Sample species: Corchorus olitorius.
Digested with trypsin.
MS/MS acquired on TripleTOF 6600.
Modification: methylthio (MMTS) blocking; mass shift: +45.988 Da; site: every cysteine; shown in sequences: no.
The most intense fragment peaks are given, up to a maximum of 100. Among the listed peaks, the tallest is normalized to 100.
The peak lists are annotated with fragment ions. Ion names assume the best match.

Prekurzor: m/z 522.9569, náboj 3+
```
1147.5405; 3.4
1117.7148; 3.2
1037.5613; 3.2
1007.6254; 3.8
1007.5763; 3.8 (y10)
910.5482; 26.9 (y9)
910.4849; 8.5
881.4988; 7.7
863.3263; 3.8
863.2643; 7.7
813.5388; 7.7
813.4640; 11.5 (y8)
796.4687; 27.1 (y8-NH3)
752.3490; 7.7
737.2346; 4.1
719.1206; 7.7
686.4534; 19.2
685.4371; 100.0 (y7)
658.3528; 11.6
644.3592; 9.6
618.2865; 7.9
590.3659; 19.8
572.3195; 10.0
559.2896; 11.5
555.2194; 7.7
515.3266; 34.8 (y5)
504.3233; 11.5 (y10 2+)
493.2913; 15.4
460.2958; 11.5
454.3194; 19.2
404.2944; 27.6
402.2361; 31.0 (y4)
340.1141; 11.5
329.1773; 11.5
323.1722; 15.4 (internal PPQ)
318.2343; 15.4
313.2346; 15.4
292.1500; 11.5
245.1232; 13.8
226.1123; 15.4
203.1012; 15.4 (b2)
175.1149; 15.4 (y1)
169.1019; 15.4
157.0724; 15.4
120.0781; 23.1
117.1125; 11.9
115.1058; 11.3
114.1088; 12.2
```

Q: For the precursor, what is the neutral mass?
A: Taking the proton mass 1.00728 off the m/z and then multiplying by 3 gives 1565.849 Da.

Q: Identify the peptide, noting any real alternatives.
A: TTGNSVPPQGLLGLGR (prob. 99%)

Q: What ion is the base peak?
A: The m/z 685.4371 peak is y7, meaning the last 7 residues (GLLGLGR), charge 1+.

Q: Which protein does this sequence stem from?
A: Peptidase A1 (COLO4_20668, A0A1R3IXS2), residues 202 to 217.

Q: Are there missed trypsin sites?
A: Missed cleavages: none.